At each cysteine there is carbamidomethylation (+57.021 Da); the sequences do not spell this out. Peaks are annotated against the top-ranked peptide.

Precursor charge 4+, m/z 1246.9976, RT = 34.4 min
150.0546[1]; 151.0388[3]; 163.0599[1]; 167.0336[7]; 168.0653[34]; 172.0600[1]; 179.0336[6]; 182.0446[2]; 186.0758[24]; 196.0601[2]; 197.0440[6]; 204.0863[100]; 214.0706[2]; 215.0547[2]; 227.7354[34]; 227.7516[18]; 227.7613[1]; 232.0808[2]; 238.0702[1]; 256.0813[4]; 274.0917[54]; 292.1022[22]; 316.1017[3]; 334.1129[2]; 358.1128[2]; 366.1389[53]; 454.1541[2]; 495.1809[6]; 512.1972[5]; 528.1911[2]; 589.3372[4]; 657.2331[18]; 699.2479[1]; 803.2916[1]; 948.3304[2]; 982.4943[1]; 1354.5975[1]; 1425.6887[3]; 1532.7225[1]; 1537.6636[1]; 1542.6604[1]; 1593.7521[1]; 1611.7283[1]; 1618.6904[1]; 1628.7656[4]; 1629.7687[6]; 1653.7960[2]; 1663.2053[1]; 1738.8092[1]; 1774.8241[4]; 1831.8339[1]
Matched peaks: nothing assigned
Best candidate: no reliable match
Neutral mass: 4983.961 Da

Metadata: The peptides result from digestion with trypsin. Acquired with HCD fragmentation.